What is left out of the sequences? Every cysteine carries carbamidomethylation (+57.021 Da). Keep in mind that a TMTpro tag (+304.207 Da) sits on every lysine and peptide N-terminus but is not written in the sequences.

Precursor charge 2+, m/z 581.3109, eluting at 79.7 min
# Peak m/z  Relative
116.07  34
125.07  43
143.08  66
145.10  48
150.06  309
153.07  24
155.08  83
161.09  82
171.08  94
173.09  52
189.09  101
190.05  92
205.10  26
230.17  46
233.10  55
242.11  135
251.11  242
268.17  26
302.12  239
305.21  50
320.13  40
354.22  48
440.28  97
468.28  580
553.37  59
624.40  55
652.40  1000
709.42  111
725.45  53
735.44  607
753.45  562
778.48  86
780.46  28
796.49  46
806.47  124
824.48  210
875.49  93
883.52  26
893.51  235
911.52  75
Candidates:
  YLATASTM (prob. 0.99)
PTMs: only the fixed ones | Formula: C45[13C]7H85N9[15N]2O16S | Calculated monoisotopic mass: 1160.6072 Da | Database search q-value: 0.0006 | Protein match: Myelin basic protein (Mbp, P02688) | Organism: Rattus norvegicus | Order not fixed by the main ion series: L2-A3
Fragment ions:
mz,ion
652.40,b3
735.44,b4-H2O
468.28,b1
753.45,b4
150.06,y1
251.11,y2
893.51,b6-H2O
824.48,b5
806.47,b5-H2O
189.09,int(ST)
440.28,a1
171.08,int(ST-H2O)
155.08,int(AT-H2O)
161.09,int(ST-CO)
911.52,b6
553.37,a2
233.10,y2-H2O
624.40,a3
725.45,a4
173.09,int(AT)
305.21,cleaved tag
145.10,int(AT-CO)
796.49,a5
320.13,y3-H2O
883.52,a6

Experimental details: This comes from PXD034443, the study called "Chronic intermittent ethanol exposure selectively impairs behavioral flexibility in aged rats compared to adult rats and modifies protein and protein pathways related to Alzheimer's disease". Origin (species): Rattus norvegicus. Sample details: material: hippocampus; time: young adult (8 weeks old at start); tmt mix: ethanol gavage and water gavage rats; fraction: 5. Proteolytic enzyme: trypsin. Tandem mass spectra were obtained on Q Exactive HF.